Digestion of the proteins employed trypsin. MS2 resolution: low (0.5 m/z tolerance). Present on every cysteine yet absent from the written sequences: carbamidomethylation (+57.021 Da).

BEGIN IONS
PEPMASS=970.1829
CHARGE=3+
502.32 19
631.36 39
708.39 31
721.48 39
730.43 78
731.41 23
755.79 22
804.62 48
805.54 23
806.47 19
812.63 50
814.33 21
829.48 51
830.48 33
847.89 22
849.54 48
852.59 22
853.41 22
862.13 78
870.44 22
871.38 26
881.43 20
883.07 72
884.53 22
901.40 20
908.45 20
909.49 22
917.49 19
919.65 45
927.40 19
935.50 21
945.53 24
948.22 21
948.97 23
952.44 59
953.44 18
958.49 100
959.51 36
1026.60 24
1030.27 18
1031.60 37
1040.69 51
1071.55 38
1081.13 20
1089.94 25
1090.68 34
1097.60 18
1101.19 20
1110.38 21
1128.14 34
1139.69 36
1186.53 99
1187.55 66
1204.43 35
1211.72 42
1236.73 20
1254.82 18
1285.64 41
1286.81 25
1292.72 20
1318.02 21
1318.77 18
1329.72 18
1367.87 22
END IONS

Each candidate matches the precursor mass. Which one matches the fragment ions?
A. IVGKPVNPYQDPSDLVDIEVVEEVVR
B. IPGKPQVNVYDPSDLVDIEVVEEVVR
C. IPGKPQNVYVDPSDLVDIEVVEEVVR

A
The matched b and y ions number 23 for A, 20 for B and 20 for C.

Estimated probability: 0.99
Peaks accounted for: 502.32: y4 | 631.36: y5 | 708.39: b7 | 730.43: y6 | 731.41: y6 iso1 | 755.79: b14²⁺ | 812.63: b15²⁺ | 829.48: y7 | 830.48: y7 iso1 | 849.54: y15²⁺ | 862.13: b16²⁺ | 919.65: b17²⁺ | 958.49: y8 | 959.51: y8 iso1 | 1040.69: b19²⁺ | 1071.55: y9 | 1081.13: b20-H2O²⁺ | 1089.94: b20²⁺ | 1101.19: y19²⁺ | 1139.69: b21²⁺ | 1186.53: y10 | 1187.55: y10 iso1 | 1204.43: b22²⁺ | 1211.72: b11 | 1285.64: y11 | 1286.81: y11 iso1 | 1318.02: b24²⁺ | 1367.87: b25²⁺